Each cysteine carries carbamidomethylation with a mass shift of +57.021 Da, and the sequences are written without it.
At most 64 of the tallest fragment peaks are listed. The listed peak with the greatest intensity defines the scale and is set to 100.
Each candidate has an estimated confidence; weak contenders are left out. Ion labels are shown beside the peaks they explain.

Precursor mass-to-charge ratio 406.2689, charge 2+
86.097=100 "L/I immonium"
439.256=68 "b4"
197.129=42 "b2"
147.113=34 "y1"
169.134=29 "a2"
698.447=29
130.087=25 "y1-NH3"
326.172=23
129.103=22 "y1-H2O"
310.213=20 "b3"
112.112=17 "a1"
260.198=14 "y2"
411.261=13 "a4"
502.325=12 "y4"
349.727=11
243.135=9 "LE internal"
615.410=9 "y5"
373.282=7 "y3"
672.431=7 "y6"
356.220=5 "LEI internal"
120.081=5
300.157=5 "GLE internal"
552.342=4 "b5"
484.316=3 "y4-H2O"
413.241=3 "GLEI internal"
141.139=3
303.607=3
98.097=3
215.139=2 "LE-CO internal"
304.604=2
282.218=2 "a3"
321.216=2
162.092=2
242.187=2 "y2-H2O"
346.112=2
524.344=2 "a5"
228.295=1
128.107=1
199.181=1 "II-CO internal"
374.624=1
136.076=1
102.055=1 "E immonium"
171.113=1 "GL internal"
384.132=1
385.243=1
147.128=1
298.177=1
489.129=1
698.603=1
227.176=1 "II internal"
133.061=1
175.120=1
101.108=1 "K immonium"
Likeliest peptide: [Delta:H(2)C(2)]-IGLEIIK (0.90)
PTMs: an acetaldehyde adduct on the N-terminus; Theoretical neutral mass: 810.5215 Da; Explained intensity: 83%; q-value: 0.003; From protein: Serine hydroxymethyltransferase (692975, Q2F5L3); Residues: 414-420; Neutral mass: 810.523 Da

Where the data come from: organism=Bombyx mori. Sample conditions: material: whole animal; time: pupa, day 3 post-pupation; stage: pupa. The peptides result from digestion with trypsin. Spectra were recorded on Orbitrap Exploris 480 using HCD fragmentation.